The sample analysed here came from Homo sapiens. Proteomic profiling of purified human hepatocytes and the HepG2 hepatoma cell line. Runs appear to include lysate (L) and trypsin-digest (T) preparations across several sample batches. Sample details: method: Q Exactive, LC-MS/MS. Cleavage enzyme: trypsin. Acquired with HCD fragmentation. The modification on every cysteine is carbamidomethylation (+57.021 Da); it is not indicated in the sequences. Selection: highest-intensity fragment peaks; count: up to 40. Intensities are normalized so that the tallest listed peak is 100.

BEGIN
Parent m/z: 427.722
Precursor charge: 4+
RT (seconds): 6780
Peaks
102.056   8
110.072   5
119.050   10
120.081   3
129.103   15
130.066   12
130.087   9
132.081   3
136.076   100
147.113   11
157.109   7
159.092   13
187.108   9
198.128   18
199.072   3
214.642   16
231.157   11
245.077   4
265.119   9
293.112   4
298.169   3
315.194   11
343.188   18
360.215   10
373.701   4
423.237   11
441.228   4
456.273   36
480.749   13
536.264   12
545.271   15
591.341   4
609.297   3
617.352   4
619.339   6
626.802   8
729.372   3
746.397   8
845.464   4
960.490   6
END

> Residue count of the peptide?
Residues: 12.

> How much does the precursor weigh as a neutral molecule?
(m/z − 1.00728) × 4 = 1706.859 Da.

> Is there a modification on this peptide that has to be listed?
None.

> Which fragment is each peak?
102.06 (imm(E)), 129.10 (y1-H2O), 130.09 (y1-NH3), 136.08 (imm(Y)), 147.11 (y1), 159.09 (imm(W)), 245.08 (internal ED), 265.12 (internal YE-CO), 293.11 (internal YE), 315.19 (a2), 343.19 (b2), 373.70 (y5++), 423.24 (y6++), 456.27 (b3), 480.75 (y7++), 536.26 (y8-H2O++), 545.27 (y8++), 591.34 (a4), 617.35 (y4), 619.34 (b4), 626.80 (y9++), 729.37 (y5-NH3), 746.40 (y5), 845.46 (y6), 960.49 (y7)

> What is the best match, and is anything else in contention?
RWIYEDVERQWK
Match probability: 99%
Competing matches: nothing close

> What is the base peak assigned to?
The peak at m/z 136.076 comes from imm(Y), that is, the immonium ion of tyrosine.

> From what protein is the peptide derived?
Calumenin (CALU, O43852), residues 103 to 114.

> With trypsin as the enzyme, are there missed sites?
2 skipped, after R1 and R9.